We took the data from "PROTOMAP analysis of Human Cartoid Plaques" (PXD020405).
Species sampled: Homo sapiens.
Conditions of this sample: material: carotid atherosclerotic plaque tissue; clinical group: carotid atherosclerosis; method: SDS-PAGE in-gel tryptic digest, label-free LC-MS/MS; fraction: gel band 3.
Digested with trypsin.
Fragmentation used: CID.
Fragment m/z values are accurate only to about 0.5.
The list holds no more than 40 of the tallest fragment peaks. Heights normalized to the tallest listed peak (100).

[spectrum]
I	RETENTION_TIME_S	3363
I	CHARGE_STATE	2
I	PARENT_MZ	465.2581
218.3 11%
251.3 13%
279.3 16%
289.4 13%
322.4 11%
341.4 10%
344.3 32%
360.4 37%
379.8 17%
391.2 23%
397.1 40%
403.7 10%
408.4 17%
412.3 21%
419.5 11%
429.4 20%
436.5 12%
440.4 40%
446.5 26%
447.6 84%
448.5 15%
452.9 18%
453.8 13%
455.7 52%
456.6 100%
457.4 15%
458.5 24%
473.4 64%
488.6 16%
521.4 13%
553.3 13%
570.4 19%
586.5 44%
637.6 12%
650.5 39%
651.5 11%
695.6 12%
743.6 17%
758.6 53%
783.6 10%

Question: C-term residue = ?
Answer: Lysine [K].

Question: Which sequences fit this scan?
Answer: GND(cam)IIAAAK
Confidence: strong

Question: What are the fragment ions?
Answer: 218.3 = y2, 289.4 = y3, 360.4 = y4, 473.4 = y5, 586.5 = y6, 758.6 = y7, 344.3 = b3, 570.4 = b5, 783.6 = b8, 440.4 = b4-NH3, 553.3 = b5-NH3, 456.6 = precursor-H2O²⁺

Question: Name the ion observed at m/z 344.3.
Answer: The signal at m/z 344.3 is annotated b3: the first 3 residues (GND), charge 1+.

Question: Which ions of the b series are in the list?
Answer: b3, b5 and b8.

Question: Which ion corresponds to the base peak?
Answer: The ion precursor-H2O²⁺ accounts for m/z 456.6: the whole peptide after loss of water.